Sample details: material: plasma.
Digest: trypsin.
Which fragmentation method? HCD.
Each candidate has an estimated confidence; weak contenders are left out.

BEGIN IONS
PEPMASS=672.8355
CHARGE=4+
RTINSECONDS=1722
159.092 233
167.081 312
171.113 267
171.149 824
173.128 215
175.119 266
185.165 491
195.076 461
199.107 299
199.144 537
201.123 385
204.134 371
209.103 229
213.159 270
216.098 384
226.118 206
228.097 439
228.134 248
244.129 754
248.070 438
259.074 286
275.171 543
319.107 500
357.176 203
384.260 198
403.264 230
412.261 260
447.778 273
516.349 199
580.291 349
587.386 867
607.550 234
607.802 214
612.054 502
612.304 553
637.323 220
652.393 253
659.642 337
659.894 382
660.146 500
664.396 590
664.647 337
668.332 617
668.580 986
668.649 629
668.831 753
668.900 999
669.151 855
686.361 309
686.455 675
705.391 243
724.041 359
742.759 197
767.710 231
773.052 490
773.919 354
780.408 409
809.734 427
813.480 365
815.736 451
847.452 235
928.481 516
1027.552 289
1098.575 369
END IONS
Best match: SGVQM[+15.9949]NTNFFHESGLEAHVALKAGK
Confidence: 0.99
Modifications: oxidation on M5 | Monoisotopic mass: 2687.3126 Da | Error: +0.1 ppm | Intensity explained: 38% | Backbone bonds with an ion: 14 of 24 | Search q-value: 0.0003 | Observed mass: 2687.313 Da
Fragment assignments:
y2 204.134
y3 275.171
y4 403.264
y5 516.349
y6 587.386
y7 686.455
y8 2+ 412.261
y9 2+ 447.778
y14 2+ 705.391
y15 2+ 773.919
y16 2+ 847.452
y20 3+ 724.041
y21 3+ 773.052
y22 3+ 815.736
y22 4+ 612.054
b3 244.129
b3-H2O 226.118
precursor-H2O 4+ 668.332
precursor-NH3 4+ 668.580
int. ALKA 384.260
y22 4+ M+1 612.304
precursor-NH3 4+ M+1 668.831